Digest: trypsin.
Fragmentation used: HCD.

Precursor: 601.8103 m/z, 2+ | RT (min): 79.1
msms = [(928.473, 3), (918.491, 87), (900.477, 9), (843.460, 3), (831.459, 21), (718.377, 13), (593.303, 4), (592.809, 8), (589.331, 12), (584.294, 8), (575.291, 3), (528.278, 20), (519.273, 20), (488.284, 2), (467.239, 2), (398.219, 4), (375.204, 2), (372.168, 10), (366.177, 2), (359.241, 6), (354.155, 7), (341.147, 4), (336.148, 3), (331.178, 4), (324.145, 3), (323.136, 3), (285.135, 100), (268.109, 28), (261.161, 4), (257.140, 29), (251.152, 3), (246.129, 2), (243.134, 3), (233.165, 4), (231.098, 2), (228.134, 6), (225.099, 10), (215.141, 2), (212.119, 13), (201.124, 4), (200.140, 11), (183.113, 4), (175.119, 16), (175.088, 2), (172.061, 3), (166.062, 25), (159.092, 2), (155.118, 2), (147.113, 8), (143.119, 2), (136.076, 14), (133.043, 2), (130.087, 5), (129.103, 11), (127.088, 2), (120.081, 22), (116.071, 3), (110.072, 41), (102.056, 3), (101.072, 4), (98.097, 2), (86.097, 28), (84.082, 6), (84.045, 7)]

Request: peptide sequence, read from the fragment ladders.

The neutral mass is 1201.606 Da for the 2+ precursor at m/z 601.8103.

y ladder, read from the C-terminal end, beginning with water plus a proton (19.018):
y1 175.119: +156.101 = R
y3 359.241: +184.122 = a gap that could be A + L/I
y4 488.284: +129.043 = E
y5 589.331: +101.047 = T
y6 718.377: +129.046 = E
y7 831.459: +113.082 = L/I
y8 918.491: +87.032 = S
Last y ion to MH+: 284.12 = a gap that could be F + H

b ladder (N-terminus first), start = proton (1.007):
b2 285.135: +284.128 = a gap that could be F + H
b3 372.168: +87.033 = S

Result: {284.128}SLETE{184.122}R, incomplete where a mass is shown. L stands for leucine or isoleucine, which have the same mass.

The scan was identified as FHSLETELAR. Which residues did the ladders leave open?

284.128: FH, 284.127 by calculation
184.122: LA, 184.121 by calculation
Total: 1201.609 Da calculated, 1201.606 Da from the precursor.

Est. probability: 99%
Assigned peaks:
- y1 +R, 175.119
- y3 +LA, 359.241
- y4 +E, 488.284
- y5 +T, 589.331
- y6 +E, 718.377
- y7 +L, 831.459
- y8 +S, 918.491
- y9^2+ +H, 528.278
- b2 +FH, 285.135
- b3 +S, 372.168
- y8-H2O, 900.477
- y9-H2O^2+, 519.273
- b3-H2O, 354.155
- b4-H2O, 467.239
- a2, 257.140
- p-H2O^2+, 592.809
- p-NH3^2+, 593.303
- int SL-H2O, 183.113
- int SL, 201.124
- int LE-CO, 215.141
- int HS, 225.099
- int ET, 231.098
- int LE, 243.134
- imm. E-H2O, 84.045
- imm. L/I, 86.097
- imm. E, 102.056
- imm. H, 110.072
- imm. F, 120.081